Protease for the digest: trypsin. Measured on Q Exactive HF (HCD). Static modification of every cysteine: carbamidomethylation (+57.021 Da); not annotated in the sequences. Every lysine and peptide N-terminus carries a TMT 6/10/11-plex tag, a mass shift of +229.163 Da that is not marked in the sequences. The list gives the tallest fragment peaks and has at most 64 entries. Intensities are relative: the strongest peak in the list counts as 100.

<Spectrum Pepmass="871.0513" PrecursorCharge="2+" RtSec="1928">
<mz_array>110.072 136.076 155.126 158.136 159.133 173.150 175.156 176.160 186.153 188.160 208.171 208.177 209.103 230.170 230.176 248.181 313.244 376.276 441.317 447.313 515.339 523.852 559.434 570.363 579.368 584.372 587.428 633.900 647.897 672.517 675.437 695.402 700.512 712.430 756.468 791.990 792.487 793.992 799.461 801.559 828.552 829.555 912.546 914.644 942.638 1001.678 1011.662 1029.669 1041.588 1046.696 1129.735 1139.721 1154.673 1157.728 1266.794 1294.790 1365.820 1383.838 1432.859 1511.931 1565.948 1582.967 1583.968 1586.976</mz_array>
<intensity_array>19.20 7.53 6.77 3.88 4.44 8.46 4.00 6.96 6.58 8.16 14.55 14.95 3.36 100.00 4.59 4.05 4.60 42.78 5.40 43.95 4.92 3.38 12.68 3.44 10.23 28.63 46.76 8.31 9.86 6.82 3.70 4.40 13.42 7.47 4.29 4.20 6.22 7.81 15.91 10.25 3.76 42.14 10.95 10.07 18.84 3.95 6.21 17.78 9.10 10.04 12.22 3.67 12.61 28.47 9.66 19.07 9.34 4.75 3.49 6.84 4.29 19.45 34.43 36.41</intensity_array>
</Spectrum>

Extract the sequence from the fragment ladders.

The precursor at m/z 871.0513, charge 2+, has a neutral mass of 1740.088 Da.

Beginning at water plus a proton (19.018), read the y ions from the C-terminus:
y1 376.276: +357.258 = K(+229.16)
y2 447.313: +71.037 = A
y3 584.372: +137.059 = H
y4 712.430: +128.058 = Q
y5 799.461: +87.031 = S
y6 912.546: +113.085 = L/I
y7 1041.588: +129.042 = E
y8 1154.673: +113.085 = L/I
How far from the last y ion to MH+? 586.42 = K(+229.16) with the terminal +229.16

Start at 1.007 (a proton) and follow the b series from the N-terminus:
b1 587.428: +586.421 = K(+229.16) with the terminal +229.16
b2 700.512: +113.084 = L/I
b3 829.555: +129.043 = E
b4 942.638: +113.083 = L/I
b5 1029.669: +87.031 = S
b6 1157.728: +128.059 = Q
b7 1294.790: +137.062 = H
b8 1365.820: +71.030 = A
Final b -> MH+ less water: 357.26 = K(+229.16)

This spectrum was matched to KIEISQHAK, which has a computed mass of 1740.087 Da. The steps do not tell L from I, so the letters chosen there are not shown by the ladders.

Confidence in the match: high
Peak labels: 376.276 y1+ +K | 447.313 y2+ +A | 584.372 y3+ +H | 712.430 y4+ +Q | 799.461 y5+ +S | 912.546 y6+ +I | 1041.588 y7+ +E | 1154.673 y8+ +I | 587.428 b1+ +K | 700.512 b2+ +I | 829.555 b3+ +E | 942.638 b4+ +I | 1029.669 b5+ +S | 515.339 b5++ | 1157.728 b6+ +Q | 579.368 b6++ | 1294.790 b7+ +H | 647.897 b7++ | 1365.820 b8+ +A | 695.402 y4-NH3+ | 1011.662 b5-H2O+ | 1139.721 b6-H2O+ | 570.363 b6-H2O++ | 559.434 a1+ | 672.517 a2+ | 801.559 a3+ | 914.644 a4+ | 1001.678 a5+ | 1129.735 a6+ | 1266.794 a7+ | 209.103 internal HA | 110.072 H immonium | 230.170 tag ion